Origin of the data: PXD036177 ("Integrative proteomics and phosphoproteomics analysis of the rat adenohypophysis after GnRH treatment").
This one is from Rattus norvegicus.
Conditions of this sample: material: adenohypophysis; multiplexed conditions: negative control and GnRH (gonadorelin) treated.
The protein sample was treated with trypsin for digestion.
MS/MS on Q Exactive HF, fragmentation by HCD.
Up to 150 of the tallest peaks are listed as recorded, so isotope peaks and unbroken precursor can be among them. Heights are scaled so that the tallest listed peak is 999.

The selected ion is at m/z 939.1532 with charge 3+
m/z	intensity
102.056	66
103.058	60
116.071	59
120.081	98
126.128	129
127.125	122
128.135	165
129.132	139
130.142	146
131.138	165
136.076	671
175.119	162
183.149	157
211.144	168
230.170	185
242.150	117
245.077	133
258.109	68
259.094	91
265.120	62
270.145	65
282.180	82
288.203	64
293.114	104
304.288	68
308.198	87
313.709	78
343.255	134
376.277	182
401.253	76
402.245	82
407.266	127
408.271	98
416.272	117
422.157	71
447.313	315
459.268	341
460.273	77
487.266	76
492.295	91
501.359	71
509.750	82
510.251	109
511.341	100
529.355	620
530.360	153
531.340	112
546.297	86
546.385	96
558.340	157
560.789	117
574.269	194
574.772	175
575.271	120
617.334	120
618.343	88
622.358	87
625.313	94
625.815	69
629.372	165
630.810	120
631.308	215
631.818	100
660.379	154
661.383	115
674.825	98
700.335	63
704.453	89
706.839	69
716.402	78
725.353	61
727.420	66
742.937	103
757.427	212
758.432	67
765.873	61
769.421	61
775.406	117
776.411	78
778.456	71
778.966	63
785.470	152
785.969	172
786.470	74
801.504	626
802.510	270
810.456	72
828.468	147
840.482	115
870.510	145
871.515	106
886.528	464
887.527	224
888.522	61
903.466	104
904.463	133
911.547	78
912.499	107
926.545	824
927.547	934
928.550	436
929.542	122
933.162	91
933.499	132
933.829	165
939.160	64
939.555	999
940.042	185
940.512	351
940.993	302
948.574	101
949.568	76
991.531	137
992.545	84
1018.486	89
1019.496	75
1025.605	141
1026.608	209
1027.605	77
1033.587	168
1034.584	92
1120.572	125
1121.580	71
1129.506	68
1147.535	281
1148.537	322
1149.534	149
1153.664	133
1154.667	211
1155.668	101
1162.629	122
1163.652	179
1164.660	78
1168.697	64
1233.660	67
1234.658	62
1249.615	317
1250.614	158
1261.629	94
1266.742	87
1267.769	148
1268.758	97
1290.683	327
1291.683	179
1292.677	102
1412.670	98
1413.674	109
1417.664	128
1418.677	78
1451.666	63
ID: (tmt)-LPEGTTYEEYLGAEYLQAVGNIR, probability 99%
Modified residues: a TMT 6/10/11-plex tag on the N-terminus; Molecular formula: C124[13C]4H196N29[15N]O41; Share of listed intensity explained: 28%; Bonds covered: 19 of 22; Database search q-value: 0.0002; Residues whose order the peaks leave open: P2-T5
Peaks accounted for: 175.119 is y1, 288.203 is y2, 402.245 is y3, 459.268 is y4, 558.340 is y5, 629.372 is y6, 757.427 is y7, 870.510 is y8, 1033.587 is y9, 1162.629 is y10, 1233.660 is y11, 617.334 is y11(2+), 1290.683 is y12, 343.255 is b1, 727.420 is b5, 828.468 is b6, 991.531 is b7, 1120.572 is b8, 1249.615 is b9, 1412.670 is b10, 775.406 is y14-NH3(2+), 810.456 is b6-H2O, 242.150 is internal-LGA, 258.109 is internal-GAE, 422.157 is internal-YEE, 102.056 is Imm-E, 136.076 is Imm-Y, 230.170 is intact tag, 126.128 is reporter, 127.125 is reporter, 128.135 is reporter, 129.132 is reporter, 130.142 is reporter, 131.138 is reporter, 460.273 is y4+i, 758.432 is y7+i, 871.515 is y8+i, 1034.584 is y9+i, 1121.580 is b8+i, 1234.658 is y11+i, 1250.614 is b9+i, 1291.683 is y12+i, 1292.677 is y12+2i, 1413.674 is b10+i
Probable second peptide in the scan: (tmt)-TSIEDQDELSSLLQVPLVAGTVNR, 3+, precursor 938.51. Ions: 546.297 is y5, 660.379 is b4, 716.402 is y7, 903.466 is b6, 926.545 is y9, 1018.486 is b7, 1025.605 is y10, 1147.535 is b8, 1153.664 is y11